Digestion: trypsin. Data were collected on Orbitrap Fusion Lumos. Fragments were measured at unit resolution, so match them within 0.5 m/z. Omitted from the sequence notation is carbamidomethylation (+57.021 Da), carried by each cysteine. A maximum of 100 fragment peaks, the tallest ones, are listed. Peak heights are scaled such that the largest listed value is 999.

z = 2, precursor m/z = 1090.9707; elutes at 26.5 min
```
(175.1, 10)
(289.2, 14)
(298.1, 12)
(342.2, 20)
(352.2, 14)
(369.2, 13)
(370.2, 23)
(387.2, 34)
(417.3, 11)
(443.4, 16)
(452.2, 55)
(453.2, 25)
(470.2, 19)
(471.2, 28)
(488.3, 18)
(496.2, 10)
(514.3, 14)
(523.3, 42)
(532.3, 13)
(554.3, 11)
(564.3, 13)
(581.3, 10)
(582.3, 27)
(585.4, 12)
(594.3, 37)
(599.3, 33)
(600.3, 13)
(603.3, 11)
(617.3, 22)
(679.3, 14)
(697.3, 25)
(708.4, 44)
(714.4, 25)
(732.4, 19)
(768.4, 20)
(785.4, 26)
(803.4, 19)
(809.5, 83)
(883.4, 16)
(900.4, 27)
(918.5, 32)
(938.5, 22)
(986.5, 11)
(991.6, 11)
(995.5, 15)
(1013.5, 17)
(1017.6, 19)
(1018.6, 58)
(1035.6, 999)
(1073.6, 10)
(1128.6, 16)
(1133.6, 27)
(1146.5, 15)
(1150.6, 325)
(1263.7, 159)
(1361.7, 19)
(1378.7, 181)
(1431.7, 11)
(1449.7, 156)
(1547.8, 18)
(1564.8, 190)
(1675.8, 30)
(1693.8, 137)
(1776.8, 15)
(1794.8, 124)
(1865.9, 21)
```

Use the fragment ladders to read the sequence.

Charge 2+ and m/z 1090.9707 put the neutral mass of the precursor at 2179.927 Da.

y series, C-terminal residue first, counted from water plus a proton (19.018):
y1 175.1: +156.1 = R
y2 289.2: +114.1 = N
y3 452.2: +163.0 = Y
y4 523.3: +71.1 = A
y5 594.3: +71.0 = A
y6 708.4: +114.1 = N
y7 809.5: +101.1 = T
y8 938.5: +129.0 = E
y9 1035.6: +97.1 = P
y10 1150.6: +115.0 = D
y11 1263.7: +113.1 = L/I
y12 1378.7: +115.0 = D
y13 1449.7: +71.0 = A
y14 1564.8: +115.1 = D
y15 1693.8: +129.0 = E
y16 1794.8: +101.0 = T
y17 1865.9: +71.1 = A
Last y ion to MH+: 315.0 = a gap that may be E + W (this step gives no order)

b ions, from the N-terminus, starting at a proton (1.007):
b ion 387.2: +386.2 = a stretch of undetermined residues
b ion 617.3: +230.1 = a gap that may be D + D, or E + T, or M + V (this step gives no order)
b ion 732.4: +115.1 = D
b ion 918.5: +186.1 = a gap that may be W, or A + D, or E + G, or S + V (this step gives no order)
b ion 1146.5: +228.0 = a gap that may be D + L/I, or E + V, or M + P, or N + N (this step gives no order)

What the steps support is <315.0>ATEDADLDPETNAAYNR; they leave the rest open. Mass does not tell L from I, so L stands for either.

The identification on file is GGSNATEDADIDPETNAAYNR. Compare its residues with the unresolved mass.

- GGSN: calculated 315.118, observed 315.0
Total: 2179.925 Da calculated, 2179.927 Da from the precursor.

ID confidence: 0.99
Peaks accounted for: 175.1 is y1; 289.2 is y2; 452.2 is y3; 523.3 is y4; 594.3 is y5; 708.4 is y6; 809.5 is y7; 938.5 is y8; 1035.6 is y9; 1150.6 is y10; 1263.7 is y11; 1378.7 is y12; 1449.7 is y13; 1564.8 is y14; 1693.8 is y15; 1794.8 is y16; 1865.9 is y17; 387.2 is b5; 617.3 is b7; 732.4 is b8; 918.5 is b10; 1146.5 is b12; 1018.6 is y9-17; 1133.6 is y10-17; 1675.8 is y15-18; 370.2 is b5-17; 471.2 is b6-17; 599.3 is b7-18; 714.4 is b8-18; 785.4 is b9-18; 900.4 is b10-18; 1013.5 is b11-18; 1128.6 is b12-18